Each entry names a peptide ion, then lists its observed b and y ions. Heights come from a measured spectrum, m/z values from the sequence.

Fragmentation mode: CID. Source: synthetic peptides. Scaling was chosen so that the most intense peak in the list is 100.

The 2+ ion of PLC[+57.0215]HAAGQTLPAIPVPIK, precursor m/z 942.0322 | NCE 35
357.25 / 51 "y3", 371.17 / 11 "b3", 456.32 / 5 "y4", 468.72 / 5 "b9^2+", 474.32 / 4 "y9^2+", 508.23 / 10 "b4",
525.26 / 3 "b10^2+", 553.37 / 67 "y5", 573.79 / 4 "b11^2+", 579.27 / 29 "b5", 609.31 / 7 "b12^2+", 617.38 / 4 "y12^2+",
650.31 / 28 "b6", 652.90 / 4 "y13^2+", 665.85 / 6 "b13^2+", 666.45 / 11 "y6", 688.42 / 7 "y14^2+", 707.33 / 15 "b7",
714.38 / 7 "b14^2+", 737.49 / 6 "y7", 756.95 / 21 "y15^2+", 763.91 / 5 "b15^2+", 812.44 / 17 "b16^2+", 834.54 / 99 "y8",
835.39 / 75 "b8", 836.96 / 39 "y16^2+", 868.98 / 24 "b17^2+", 893.51 / 12 "y17^2+", 936.44 / 1 "b9", 947.63 / 4 "y9",
1048.68 / 29 "y10", 1049.52 / 100 "b10", 1146.57 / 4 "b11", 1176.74 / 11 "y11", 1217.61 / 12 "b12", 1233.76 / 55 "y12",
1304.79 / 47 "y13", 1330.69 / 98 "b13", 1375.83 / 24 "y14", 1427.75 / 2 "b14", 1512.89 / 9 "y15", 1526.81 / 37 "b15",
1623.87 / 3 "b16", 1672.92 / 1 "y16", 1736.95 / 2 "b17"

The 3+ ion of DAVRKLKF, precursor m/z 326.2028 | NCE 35
166.09 / 8 "y1", 187.07 / 16 "b2", 268.18 / 5 "y4^2+", 286.14 / 1 "b3", 294.18 / 4 "y2", 346.23 / 10 "y5^2+",
395.77 / 100 "y6^2+", 406.26 / 39 "b7^2+", 407.27 / 12 "y3", 431.29 / 31 "y7^2+", 535.36 / 2 "y4"

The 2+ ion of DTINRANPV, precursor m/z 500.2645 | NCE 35
215.14 / 66 "y2", 217.08 / 2 "b2", 300.66 / 2 "b5^2+", 329.18 / 7 "y3", 330.17 / 2 "b3", 392.23 / 19 "y7^2+",
393.20 / 5 "b7^2+", 400.22 / 5 "y4", 441.73 / 30 "b8^2+", 442.75 / 15 "y8^2+", 444.21 / 4 "b4", 556.32 / 4 "y5",
600.31 / 6 "b5", 670.36 / 9 "y6", 671.35 / 11 "b6", 783.45 / 10 "y7", 785.39 / 100 "b7", 882.44 / 2 "b8"

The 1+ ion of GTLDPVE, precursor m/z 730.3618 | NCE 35
247.13 / 3 "y2", 344.18 / 100 "y3", 387.19 / 5 "b4", 459.21 / 25 "y4", 484.24 / 10 "b5", 572.29 / 8 "y5",
583.31 / 91 "b6"

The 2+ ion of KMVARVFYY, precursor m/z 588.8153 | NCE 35
182.08 / 5 "y1", 215.63 / 6 "b4^2+", 260.14 / 5 "b2", 345.14 / 25 "y2", 359.21 / 4 "b3", 416.75 / 8 "b7^2+",
430.25 / 3 "b4", 492.21 / 3 "y3", 498.28 / 96 "b8^2+", 524.77 / 1 "y8^2+", 685.42 / 13 "b6", 747.38 / 8 "y5",
818.42 / 31 "y6", 832.49 / 34 "b7", 917.49 / 84 "y7", 995.55 / 14 "b8", 1048.53 / 100 "y8"

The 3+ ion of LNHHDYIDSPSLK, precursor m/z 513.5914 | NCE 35
228.13 / 3 "b2", 251.63 / 4 "b4^2+", 260.20 / 1 "y2", 309.14 / 13 "b5^2+", 347.23 / 3 "y3", 365.19 / 2 "b3",
380.22 / 3 "y7^2+", 390.67 / 57 "b6^2+", 444.28 / 13 "y4", 447.22 / 57 "b7^2+", 461.75 / 3 "y8^2+", 502.25 / 27 "b4",
504.73 / 22 "b8^2+", 531.31 / 25 "y5", 548.25 / 10 "b9^2+", 587.79 / 8 "y10^2+", 596.77 / 1 "b10^2+", 617.28 / 11 "b5",
640.29 / 5 "b11^2+", 646.34 / 100 "y6", 656.32 / 40 "y11^2+", 696.83 / 4 "b12^2+", 713.34 / 19 "y12^2+", 759.42 / 32 "y7",
780.34 / 20 "b6", 893.43 / 2 "b7", 922.49 / 7 "y8", 1037.52 / 2 "y9"

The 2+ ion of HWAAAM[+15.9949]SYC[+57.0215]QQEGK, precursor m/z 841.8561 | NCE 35
324.15 / 52 "b2", 333.18 / 7 "y3", 395.18 / 10 "b3", 461.24 / 7 "y4", 466.22 / 14 "b4", 467.70 / 3 "b8^2+",
537.26 / 14 "b5", 573.73 / 3 "y9^2+", 611.74 / 7 "b10^2+", 684.29 / 17 "b6", 749.32 / 21 "y6", 768.80 / 3 "b13^2+",
771.32 / 7 "b7", 773.33 / 55 "y13^2+", 912.39 / 17 "y7", 934.39 / 14 "b8", 999.42 / 34 "y8", 1094.42 / 10 "b9",
1146.46 / 21 "y9", 1217.49 / 31 "y10", 1222.48 / 10 "b10", 1288.53 / 41 "y11", 1350.54 / 10 "b11", 1359.57 / 100 "y12",
1479.58 / 17 "b12", 1536.60 / 3 "b13", 1545.65 / 7 "y13"

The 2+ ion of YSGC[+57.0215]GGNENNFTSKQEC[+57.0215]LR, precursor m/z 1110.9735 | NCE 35
448.23 / 40 "y3", 468.15 / 6 "b4", 525.18 / 3 "b5", 577.28 / 42 "y4", 582.20 / 4 "b6", 641.81 / 4 "y10^2+",
696.24 / 7 "b7", 698.84 / 11 "y11^2+", 705.33 / 96 "y5", 758.81 / 3 "b14^2+", 763.36 / 8 "y12^2+", 820.38 / 10 "y13^2+",
822.84 / 6 "b15^2+", 825.28 / 8 "b8", 833.43 / 46 "y6", 848.89 / 14 "y14^2+", 877.40 / 39 "y15^2+", 887.36 / 4 "b16^2+",
920.46 / 93 "y7", 939.33 / 8 "b9", 957.42 / 28 "y16^2+", 967.38 / 3 "b17^2+", 985.93 / 100 "y17^2+", 1021.51 / 100 "y8",
1023.92 / 4 "b18^2+", 1029.44 / 47 "y18^2+", 1053.37 / 12 "b10", 1168.58 / 58 "y9", 1200.44 / 10 "b11", 1282.62 / 56 "y10",
1301.49 / 10 "b12", 1388.52 / 6 "b13", 1396.66 / 65 "y11", 1516.61 / 15 "b14", 1525.71 / 19 "y12", 1639.75 / 6 "y13",
1644.67 / 14 "b15", 1696.77 / 7 "y14", 1753.79 / 10 "y15", 1773.71 / 12 "b16", 1933.74 / 1 "b17"

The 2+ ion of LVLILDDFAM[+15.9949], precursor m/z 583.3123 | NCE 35
166.05 / 5 "y1", 213.16 / 13 "b2", 237.09 / 12 "y2", 326.24 / 34 "b3", 384.16 / 16 "y3", 439.33 / 55 "b4",
499.19 / 86 "y4", 552.41 / 91 "b5", 614.21 / 85 "y5", 667.44 / 100 "b6", 727.30 / 92 "y6", 782.47 / 19 "b7",
840.38 / 34 "y7", 929.53 / 19 "b8", 953.46 / 20 "y8", 1000.57 / 59 "b9", 1052.53 / 1 "y9"

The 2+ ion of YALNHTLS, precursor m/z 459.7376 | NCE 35
219.13 / 10 "y2", 229.12 / 3 "y4^2+", 235.11 / 58 "b2", 286.15 / 2 "y5^2+", 300.15 / 1 "b5^2+", 320.18 / 3 "y3",
342.69 / 58 "y6^2+", 348.19 / 7 "b3", 350.67 / 19 "b6^2+", 378.21 / 4 "y7^2+", 407.22 / 64 "b7^2+", 571.28 / 24 "y5",
599.29 / 12 "b5", 684.37 / 100 "y6", 700.34 / 56 "b6", 755.40 / 14 "y7", 813.43 / 52 "b7"

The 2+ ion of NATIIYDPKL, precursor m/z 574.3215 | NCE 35
186.09 / 15 "b2", 287.14 / 18 "b3", 357.25 / 71 "y3", 400.22 / 26 "b4", 472.28 / 41 "y4", 481.78 / 12 "y8^2+",
508.77 / 12 "b9^2+", 513.30 / 38 "b5", 517.30 / 18 "y9^2+", 635.34 / 68 "y5", 676.37 / 26 "b6", 748.42 / 100 "y6",
791.39 / 47 "b7", 861.51 / 68 "y7", 962.56 / 71 "y8", 1016.54 / 9 "b9"

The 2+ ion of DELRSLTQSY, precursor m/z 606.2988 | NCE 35
182.08 / 11 "y1", 245.08 / 10 "b2", 269.11 / 52 "y2", 358.16 / 4 "b3", 397.17 / 19 "y3", 472.25 / 9 "b8^2+",
484.26 / 9 "y8^2+", 498.22 / 59 "y4", 514.26 / 28 "b4", 515.76 / 99 "b9^2+", 698.34 / 16 "y6", 714.38 / 78 "b6",
815.43 / 51 "b7", 854.44 / 12 "y7", 943.48 / 100 "b8", 967.52 / 11 "y8", 1030.52 / 33 "b9"

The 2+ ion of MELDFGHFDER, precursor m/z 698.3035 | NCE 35
261.09 / 16 "b2", 304.16 / 71 "y2", 374.17 / 6 "b3", 380.67 / 1 "y6^2+", 419.19 / 6 "y3", 454.21 / 10 "y7^2+",
489.20 / 16 "b4", 511.72 / 8 "y8^2+", 546.73 / 3 "b9^2+", 566.26 / 23 "y4", 568.26 / 61 "y9^2+", 611.25 / 2 "b10^2+",
632.78 / 10 "y10^2+", 636.27 / 6 "b5", 703.32 / 2 "y5", 760.34 / 47 "y6", 830.35 / 17 "b7", 907.41 / 53 "y7",
977.42 / 7 "b8", 1022.43 / 28 "y8", 1092.45 / 100 "b9", 1135.52 / 15 "y9", 1221.49 / 10 "b10", 1264.56 / 2 "y10"

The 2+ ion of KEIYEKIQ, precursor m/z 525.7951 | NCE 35
258.14 / 7 "b2", 259.15 / 1 "y4^2+", 260.16 / 12 "y2", 340.68 / 4 "y5^2+", 371.23 / 16 "b3", 388.26 / 15 "y3",
396.22 / 5 "b6^2+", 397.23 / 2 "y6^2+", 452.76 / 12 "b7^2+", 461.75 / 5 "y7^2+", 517.30 / 100 "y4", 534.29 / 12 "b4",
663.33 / 20 "b5", 680.36 / 45 "y5", 791.43 / 37 "b6", 793.45 / 71 "y6", 904.51 / 47 "b7", 922.49 / 70 "y7"